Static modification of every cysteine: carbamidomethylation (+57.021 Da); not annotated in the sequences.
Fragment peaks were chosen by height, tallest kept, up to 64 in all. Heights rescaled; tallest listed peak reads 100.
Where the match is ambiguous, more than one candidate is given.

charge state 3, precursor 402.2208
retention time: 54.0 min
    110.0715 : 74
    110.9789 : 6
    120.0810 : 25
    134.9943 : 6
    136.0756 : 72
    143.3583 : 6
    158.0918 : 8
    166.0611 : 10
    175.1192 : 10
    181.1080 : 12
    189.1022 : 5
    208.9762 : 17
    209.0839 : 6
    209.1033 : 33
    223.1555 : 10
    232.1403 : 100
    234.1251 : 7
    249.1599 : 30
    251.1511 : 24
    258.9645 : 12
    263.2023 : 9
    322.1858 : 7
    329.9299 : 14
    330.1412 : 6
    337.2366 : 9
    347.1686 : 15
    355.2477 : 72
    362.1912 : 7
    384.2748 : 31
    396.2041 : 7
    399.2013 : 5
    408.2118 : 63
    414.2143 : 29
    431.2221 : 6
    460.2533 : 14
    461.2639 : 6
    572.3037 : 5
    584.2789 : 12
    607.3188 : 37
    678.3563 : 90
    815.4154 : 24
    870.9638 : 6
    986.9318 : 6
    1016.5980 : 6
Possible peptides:
1. IYLHAFLDGR, probability 99%
Mods: none
Formula: C57H85N15O14
Calculated mass: 1203.6400 Da
Matched intensity: 71%
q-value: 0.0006
Order not shown by the fragments: I1-L3
Identified fragments: 175.12: y1, 232.14: y2, 347.17: y3, 460.25: y4, 607.32: y5, 678.36: y6, 815.42: y7, 408.21: y7^2, 158.09: y1-NH3, 330.14: y3-NH3, 249.16: a2, 181.11: internal HA-CO, 209.10: internal HA, 223.16: internal LH-CO, 251.15: internal LH, 322.19: internal LHA, 414.21: internal YLH, 110.07: imm(H), 120.08: imm(F), 136.08: imm(Y)

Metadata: The peptides result from digestion with trypsin.